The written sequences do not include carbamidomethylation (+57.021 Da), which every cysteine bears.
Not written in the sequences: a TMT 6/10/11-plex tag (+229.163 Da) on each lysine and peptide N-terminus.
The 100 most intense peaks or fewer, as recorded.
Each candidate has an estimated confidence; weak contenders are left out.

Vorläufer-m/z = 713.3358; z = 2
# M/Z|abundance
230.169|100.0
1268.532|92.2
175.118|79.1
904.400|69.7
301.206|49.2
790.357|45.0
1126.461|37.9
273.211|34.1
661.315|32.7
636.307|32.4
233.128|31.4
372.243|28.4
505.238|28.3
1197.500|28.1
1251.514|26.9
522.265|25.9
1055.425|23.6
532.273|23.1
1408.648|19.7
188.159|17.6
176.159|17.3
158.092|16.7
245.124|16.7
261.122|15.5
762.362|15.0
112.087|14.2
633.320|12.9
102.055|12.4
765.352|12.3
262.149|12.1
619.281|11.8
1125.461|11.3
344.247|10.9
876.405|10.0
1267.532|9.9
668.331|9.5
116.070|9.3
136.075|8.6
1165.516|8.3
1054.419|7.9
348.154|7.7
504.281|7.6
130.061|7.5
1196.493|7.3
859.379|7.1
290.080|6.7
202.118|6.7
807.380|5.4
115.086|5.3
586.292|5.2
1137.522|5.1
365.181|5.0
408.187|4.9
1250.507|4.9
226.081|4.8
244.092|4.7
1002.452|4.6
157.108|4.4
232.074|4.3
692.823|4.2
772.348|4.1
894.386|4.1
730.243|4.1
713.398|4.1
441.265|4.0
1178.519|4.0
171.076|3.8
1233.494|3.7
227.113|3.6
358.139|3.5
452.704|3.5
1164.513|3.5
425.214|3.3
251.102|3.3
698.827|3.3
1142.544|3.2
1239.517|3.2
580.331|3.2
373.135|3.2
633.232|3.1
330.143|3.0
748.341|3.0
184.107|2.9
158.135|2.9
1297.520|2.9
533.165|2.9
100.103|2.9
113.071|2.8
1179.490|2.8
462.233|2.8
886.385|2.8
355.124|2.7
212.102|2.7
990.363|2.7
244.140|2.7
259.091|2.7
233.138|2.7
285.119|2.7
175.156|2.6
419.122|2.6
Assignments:
102.055: imm E
112.087: imm R-NH3
136.075: imm Y
157.108: y1-H2O
158.092: y1-NH3
175.118: y1
184.107: int(NP-CO)
212.102: int(NP)
226.081: int(EN-H2O)
230.169: intact tag
232.074: int(AC)
233.128: int(PY-CO)
244.092: int(EN)
244.140: y2-H2O
245.124: y2-NH3
251.102: int(YS)
259.091: int(EE)
261.122: int(PY)
262.149: y2
273.211: a1
290.080: int(CE)
301.206: b1
330.143: int(PYS-H2O)
344.247: a2
348.154: int(PYS)
355.124: int(EEN-H2O)
372.243: b2
373.135: int(EEN)
408.187: y3-NH3
419.122: int(CEE)
425.214: y3
504.281: a3
505.238: y4-NH3
522.265: y4
532.273: b3
533.165: int(CEEN)
619.281: y5-NH3
633.320: a4
636.307: y5
661.315: b4
762.362: a5
765.352: y6
772.348: b5-H2O
790.357: b5
876.405: a6
886.385: b6-H2O
894.386: y7
904.400: b6
1054.419: y8
1125.461: y9
1164.513: b8
Proposed peptide: AACEENPYSR - 99%
Elemental formula: C56[13C]4H93N16[15N]O21S
Precursor mass error: +0.9 ppm
Explained intensity: 66%
From protein: Oxysterol-binding protein (NEMVEDRAFT_v1g50345, A7SK18)
Organism: Nematostella vectensis
Observed mass: 1424.657 Da
Residues the ladder does not order: none

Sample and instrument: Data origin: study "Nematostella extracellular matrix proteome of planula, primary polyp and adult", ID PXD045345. Source organism: Nematostella vectensis. Recorded for this sample: material: decellularized mesoglea (extracellular matrix). Cleaved with trypsin. Acquisition instrument: Q Exactive.